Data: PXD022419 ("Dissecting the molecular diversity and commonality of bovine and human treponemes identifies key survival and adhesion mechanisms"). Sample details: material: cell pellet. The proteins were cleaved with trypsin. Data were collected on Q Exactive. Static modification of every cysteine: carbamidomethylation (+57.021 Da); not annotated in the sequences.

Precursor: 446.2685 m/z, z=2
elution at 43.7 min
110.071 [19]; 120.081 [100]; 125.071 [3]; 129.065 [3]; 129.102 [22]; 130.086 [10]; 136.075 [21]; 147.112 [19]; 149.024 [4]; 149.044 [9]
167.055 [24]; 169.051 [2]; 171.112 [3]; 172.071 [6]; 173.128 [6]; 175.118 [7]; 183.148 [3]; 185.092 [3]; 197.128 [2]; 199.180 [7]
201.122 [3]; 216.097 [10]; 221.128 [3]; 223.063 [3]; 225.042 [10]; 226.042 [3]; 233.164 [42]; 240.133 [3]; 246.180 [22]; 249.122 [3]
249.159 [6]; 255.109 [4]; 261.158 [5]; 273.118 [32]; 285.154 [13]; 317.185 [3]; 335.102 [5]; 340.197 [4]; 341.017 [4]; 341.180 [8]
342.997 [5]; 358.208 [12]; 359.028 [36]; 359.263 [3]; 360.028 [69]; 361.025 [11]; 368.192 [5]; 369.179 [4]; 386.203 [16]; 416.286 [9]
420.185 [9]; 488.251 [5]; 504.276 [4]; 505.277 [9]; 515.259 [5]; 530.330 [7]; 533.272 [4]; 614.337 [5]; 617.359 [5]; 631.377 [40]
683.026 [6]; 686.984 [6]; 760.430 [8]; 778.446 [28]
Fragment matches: imm F (120.081); a2 (233.164); y6 (631.377); TNG internal (273.118); y7 (778.446); y2 (246.180); y1-H2O (129.102); y1 (147.112); TNGL internal (386.203); NGL internal (285.154); y1-NH3 (130.086); a5 (505.277); y4 (416.286); FTNG internal (420.185); y7-H2O (760.430); y5 (530.330); b5-H2O (515.259); b2 (261.158); TNG-H2O internal (255.109); b5 (533.272); y3 (359.263)
Sequence: IFTNGLVK - firm
Modified residues: none; Molecular formula: C42H70N10O11; Calculated monoisotopic mass: 890.5226 Da; Error: -0.1 ppm; Explained intensity: 53%; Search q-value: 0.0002; Protein: Ion-translocating oxidoreductase complex subunit E (rnfE, A0AA87NNU9); Residues: 7-14; Order taken from the database: none